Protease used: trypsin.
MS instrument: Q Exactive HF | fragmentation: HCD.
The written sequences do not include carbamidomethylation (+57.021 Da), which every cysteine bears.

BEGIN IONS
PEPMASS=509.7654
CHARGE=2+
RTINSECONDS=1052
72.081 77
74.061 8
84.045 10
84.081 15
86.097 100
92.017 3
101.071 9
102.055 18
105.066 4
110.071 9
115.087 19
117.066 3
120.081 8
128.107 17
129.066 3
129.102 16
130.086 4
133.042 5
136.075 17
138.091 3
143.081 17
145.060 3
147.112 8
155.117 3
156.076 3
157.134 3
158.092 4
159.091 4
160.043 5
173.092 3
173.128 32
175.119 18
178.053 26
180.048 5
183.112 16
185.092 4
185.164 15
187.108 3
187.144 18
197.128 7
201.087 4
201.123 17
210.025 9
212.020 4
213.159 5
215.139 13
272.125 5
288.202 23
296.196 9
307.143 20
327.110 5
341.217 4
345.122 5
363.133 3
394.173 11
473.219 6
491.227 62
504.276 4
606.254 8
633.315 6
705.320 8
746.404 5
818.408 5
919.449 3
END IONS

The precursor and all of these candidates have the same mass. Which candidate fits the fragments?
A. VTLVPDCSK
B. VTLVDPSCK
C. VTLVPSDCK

B
Number of matched b and y ions: 7 for A, 9 for B and 7 for C.

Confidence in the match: 99%
Peak assignments: immonium V = 72.08, immonium T = 74.06, immonium K-NH3 = 84.08, immonium L/I = 86.10, y1-H2O = 129.10, y1-NH3 = 130.09, immonium C(cam) = 133.04, y1 = 147.11, a2 = 173.13, b2-H2O = 183.11, int. PS = 185.09, int. LV-CO = 185.16, int. TL-CO = 187.14, int. TL-H2O = 197.13, b2 = 201.12, int. LV = 213.16, int. TL = 215.14, b3-H2O = 296.20, y2 = 307.14, int. PSC-H2O = 327.11, int. PSC = 345.12, y3 = 394.17, y4-H2O = 473.22, y4 = 491.23, y5 = 606.25, y6 = 705.32, y7 = 818.41, y8 = 919.45